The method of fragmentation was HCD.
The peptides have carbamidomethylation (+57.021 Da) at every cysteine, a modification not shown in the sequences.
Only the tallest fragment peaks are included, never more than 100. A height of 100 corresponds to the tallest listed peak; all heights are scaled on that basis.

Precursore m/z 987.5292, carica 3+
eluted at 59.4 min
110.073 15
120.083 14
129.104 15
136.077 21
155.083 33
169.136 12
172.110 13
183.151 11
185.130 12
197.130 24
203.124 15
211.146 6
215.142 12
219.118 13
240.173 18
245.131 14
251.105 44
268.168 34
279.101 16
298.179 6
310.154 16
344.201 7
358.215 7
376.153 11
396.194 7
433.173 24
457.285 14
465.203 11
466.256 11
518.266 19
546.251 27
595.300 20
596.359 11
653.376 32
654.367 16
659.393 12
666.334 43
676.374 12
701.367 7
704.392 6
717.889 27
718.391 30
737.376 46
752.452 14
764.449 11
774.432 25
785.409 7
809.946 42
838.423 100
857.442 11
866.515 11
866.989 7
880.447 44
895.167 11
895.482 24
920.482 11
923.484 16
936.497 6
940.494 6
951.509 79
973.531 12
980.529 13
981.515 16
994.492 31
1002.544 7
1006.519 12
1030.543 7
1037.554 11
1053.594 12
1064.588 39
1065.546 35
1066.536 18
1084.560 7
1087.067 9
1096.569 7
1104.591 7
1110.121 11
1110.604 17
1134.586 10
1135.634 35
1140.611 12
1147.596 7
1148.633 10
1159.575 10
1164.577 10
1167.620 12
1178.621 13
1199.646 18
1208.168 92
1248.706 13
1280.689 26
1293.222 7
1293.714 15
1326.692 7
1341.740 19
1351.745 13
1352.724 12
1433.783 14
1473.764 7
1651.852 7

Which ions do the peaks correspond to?
immonium H (110.07), immonium F (120.08), immonium Y (136.08), PG internal (155.08), PV-CO internal (169.14), LP-CO internal (183.15), AI internal (185.13), PV internal (197.13), LP internal (211.15), LT internal (215.14), a2 (251.11), PGL internal (268.17), b2 (279.10), y3 (310.15), PVF internal (344.20), b3 (376.15), b4 (433.17), LPVF internal (457.29), y4 (466.26), a5 (518.27), b5 (546.25), y5 (595.30), y6 (666.33), y7 (737.38), y8 (838.42), y19^2 (923.48), y9 (951.51), prec-H2O^3 (981.52), b9 (1002.54), y10 (1064.59), y22^2 (1110.12), y11 (1135.63), y24-NH3^2 (1199.65), y24^2 (1208.17), y12 (1248.71), y26^2 (1293.22), y26^2 iso1 (1293.71), y27^2 (1341.74), y15 (1433.78), y17 (1651.85)

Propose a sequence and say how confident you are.
DYPGLPVFLLGHSMGGAIAILTAAERPGH (prob. 99%)